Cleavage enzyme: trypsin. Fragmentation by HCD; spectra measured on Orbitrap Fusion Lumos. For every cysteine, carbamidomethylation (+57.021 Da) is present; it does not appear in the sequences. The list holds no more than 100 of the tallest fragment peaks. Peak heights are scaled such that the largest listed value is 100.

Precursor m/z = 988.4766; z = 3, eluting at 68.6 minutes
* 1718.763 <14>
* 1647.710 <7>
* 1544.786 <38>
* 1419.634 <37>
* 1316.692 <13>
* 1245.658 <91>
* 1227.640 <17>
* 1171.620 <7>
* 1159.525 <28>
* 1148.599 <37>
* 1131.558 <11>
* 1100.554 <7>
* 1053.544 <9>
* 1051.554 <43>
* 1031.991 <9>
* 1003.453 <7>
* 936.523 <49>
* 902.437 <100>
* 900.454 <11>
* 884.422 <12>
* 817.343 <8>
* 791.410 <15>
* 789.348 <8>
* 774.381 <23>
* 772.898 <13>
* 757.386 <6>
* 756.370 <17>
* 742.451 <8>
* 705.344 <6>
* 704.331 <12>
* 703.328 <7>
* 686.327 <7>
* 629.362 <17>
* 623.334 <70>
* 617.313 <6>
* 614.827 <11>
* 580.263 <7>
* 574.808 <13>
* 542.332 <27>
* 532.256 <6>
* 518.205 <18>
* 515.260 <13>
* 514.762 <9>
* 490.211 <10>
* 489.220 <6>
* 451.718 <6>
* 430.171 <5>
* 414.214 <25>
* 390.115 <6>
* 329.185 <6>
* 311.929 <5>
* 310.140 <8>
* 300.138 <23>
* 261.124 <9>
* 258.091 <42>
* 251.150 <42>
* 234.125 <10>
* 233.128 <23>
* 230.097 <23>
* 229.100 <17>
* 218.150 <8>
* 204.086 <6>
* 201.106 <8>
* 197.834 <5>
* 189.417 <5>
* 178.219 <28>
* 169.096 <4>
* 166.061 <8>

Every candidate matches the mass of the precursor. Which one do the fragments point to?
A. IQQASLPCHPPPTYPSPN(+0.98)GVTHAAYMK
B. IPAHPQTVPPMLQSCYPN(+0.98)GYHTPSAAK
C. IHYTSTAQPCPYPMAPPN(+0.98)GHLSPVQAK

Candidate C. Series b and y, matched ions: 0 for A, 1 for B and 24 for C.

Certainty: high
Peaks accounted for: [(902.437, "b8"), (1245.658, "y12"), (623.334, "y12^2"), (936.523, "y9"), (1051.554, "y10"), (251.150, "b2"), (258.091, "internal PC"), (1544.786, "y15"), (1148.599, "y11"), (1419.634, "b12"), (1159.525, "b10"), (542.332, "y5"), (414.214, "b3"), (300.138, "internal PMA"), (774.381, "b7"), (233.128, "internal PY-CO"), (230.097, "internal PC-CO"), (518.205, "internal PCPY"), (756.370, "b7-H2O"), (629.362, "y6"), (1227.640, "y12-H2O"), (229.100, "internal PM"), (1718.763, "b15"), (515.260, "b4"), (574.808, "y11^2"), (1316.692, "y13"), (772.898, "y15^2"), (884.422, "b8-H2O"), (614.827, "y12-NH3^2"), (261.124, "internal PY"), (742.451, "y7"), (218.150, "y2"), (310.140, "internal PPN(+0.98)"), (201.106, "internal PM-CO"), (1647.710, "b14"), (580.263, "b10^2"), (329.185, "y3-NH3"), (451.718, "b8^2"), (489.220, "internal PYPM"), (169.096, "internal AP")]